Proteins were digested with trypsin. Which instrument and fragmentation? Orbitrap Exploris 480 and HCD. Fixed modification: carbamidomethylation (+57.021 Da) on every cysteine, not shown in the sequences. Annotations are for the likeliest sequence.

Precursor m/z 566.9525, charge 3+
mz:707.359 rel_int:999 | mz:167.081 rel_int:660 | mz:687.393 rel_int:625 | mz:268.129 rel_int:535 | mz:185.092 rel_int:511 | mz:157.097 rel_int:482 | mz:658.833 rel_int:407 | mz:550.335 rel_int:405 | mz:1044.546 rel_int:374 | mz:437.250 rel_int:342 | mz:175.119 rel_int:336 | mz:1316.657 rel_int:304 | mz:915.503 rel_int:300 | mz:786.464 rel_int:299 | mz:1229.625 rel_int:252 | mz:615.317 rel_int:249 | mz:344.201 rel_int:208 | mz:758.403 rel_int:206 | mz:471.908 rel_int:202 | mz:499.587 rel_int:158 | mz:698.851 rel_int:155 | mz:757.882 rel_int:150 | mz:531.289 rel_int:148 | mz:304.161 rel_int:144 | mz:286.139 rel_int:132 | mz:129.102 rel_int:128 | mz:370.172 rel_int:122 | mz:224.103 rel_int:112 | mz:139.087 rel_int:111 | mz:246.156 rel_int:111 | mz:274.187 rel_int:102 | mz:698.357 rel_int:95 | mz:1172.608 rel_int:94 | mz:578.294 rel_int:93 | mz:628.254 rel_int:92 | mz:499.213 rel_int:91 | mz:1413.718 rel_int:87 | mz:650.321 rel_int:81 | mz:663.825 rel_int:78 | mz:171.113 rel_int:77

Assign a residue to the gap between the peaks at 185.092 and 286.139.
The separation is 101.047, consistent with threonine (T) at residue mass 101.048.

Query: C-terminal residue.
Residue: arginine (R).

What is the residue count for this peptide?
It has 15 residues.

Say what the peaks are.
707.36 y12^2, 167.08 b2-H2O, 687.39 y5, 268.13 b3-H2O, 185.09 b2, 157.10 a2, 658.83 y11^2, 550.34 y4, 1044.55 y8, 437.25 y3, 175.12 y1, 1316.66 y11, 915.50 y7, 786.46 y6, 1229.63 y10, 615.32 y10^2, 344.20 y5^2, 471.91 y12^3, 698.85 y12-NH3^2, 757.88 y13^2, 286.14 b3, 370.17 internal PSGQ, 274.19 y2, 698.36 y12-H2O^2, 1172.61 y9, 578.29 y9-NH3^2, 628.25 internal PSGQEE, 499.21 internal PSGQE, 1413.72 y12, 650.32 y11-NH3^2

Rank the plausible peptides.
PSTPSGQEEVHLYVR
Match confidence: 0.99
Close rivals: none in contention